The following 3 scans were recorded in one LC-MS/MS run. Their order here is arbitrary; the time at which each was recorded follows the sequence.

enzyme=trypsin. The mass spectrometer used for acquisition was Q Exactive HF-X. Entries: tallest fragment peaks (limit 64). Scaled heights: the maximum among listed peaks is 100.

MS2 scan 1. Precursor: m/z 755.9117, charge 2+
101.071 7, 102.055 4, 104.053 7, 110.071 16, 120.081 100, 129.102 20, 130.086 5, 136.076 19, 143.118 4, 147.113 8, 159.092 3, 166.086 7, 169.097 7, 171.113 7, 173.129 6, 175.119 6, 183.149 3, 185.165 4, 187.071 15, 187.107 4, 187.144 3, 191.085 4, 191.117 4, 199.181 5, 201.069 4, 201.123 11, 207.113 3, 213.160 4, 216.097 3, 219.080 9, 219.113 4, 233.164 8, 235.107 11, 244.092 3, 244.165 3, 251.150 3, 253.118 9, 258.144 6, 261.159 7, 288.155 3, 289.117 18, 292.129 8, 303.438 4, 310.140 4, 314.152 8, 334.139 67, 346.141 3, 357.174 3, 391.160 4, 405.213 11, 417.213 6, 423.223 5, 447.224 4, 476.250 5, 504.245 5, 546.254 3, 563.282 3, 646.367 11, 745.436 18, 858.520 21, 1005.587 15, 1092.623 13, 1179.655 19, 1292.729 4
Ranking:
* MSLSSFIVNRPFL: very strong
Fragment annotation: Imm-M 104.053, Imm-F 120.081, a2 191.085, b2-H2O 201.069, b2 219.080, y2-H2O 261.159, internal-SLS 288.155, b3-H2O 314.152, y5 646.367, y6 745.436, y7 858.520, y8 1005.587, y9 1092.623, y10 1179.655, y11 1292.729
RT (min): 66.1

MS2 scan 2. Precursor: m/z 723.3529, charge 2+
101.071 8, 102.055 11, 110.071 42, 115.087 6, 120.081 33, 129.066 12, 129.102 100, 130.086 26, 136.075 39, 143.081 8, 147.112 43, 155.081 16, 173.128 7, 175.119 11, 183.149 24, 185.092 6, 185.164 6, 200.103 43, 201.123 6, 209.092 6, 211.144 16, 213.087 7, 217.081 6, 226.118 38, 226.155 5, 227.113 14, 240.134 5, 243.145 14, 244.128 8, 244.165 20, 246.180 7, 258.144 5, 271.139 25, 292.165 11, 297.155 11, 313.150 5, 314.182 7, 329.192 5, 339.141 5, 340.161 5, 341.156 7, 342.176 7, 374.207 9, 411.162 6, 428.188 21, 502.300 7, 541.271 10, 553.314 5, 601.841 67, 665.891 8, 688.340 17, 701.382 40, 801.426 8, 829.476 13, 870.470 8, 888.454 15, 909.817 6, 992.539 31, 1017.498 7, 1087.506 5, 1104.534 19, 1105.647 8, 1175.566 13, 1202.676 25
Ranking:
* AGAAASESLFISNHA: very strong
Fragment annotation: a2 101.071, Imm-E 102.055, Imm-H 110.071, Imm-F 120.081, b2 129.066, b3 200.103, y2 227.113, a4 243.145, b4 271.139, a5 314.182, internal-SNH 339.141, y3 341.156, b5 342.176, y4-NH3 411.162, y4 428.188, y5 541.271, y6 688.340, y7 801.426, y8 888.454, y9 1017.498, y10-NH3 1087.506, y10 1104.534, y11 1175.566
RT (min): 35.7

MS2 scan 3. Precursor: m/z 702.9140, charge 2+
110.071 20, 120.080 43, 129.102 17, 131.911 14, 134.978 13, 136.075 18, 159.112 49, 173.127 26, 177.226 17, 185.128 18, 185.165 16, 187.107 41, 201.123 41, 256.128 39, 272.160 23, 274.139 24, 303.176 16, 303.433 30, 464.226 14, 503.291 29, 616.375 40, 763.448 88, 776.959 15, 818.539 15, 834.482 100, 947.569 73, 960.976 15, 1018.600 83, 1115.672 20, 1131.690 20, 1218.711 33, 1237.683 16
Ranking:
* SVSIALAFLSLGAR: very strong
Fragment annotation: Imm-F 120.080, a2 159.112, internal-SI-CO 173.127, internal-IA 185.128, b2 187.107, internal-SI 201.123, b3-H2O 256.128, internal-SIA 272.160, b3 274.139, y3 303.176, y5 503.291, y6 616.375, y7 763.448, y8 834.482, y9 947.569, y10 1018.600, y11 1131.690, y12 1218.711
RT (min): 67.5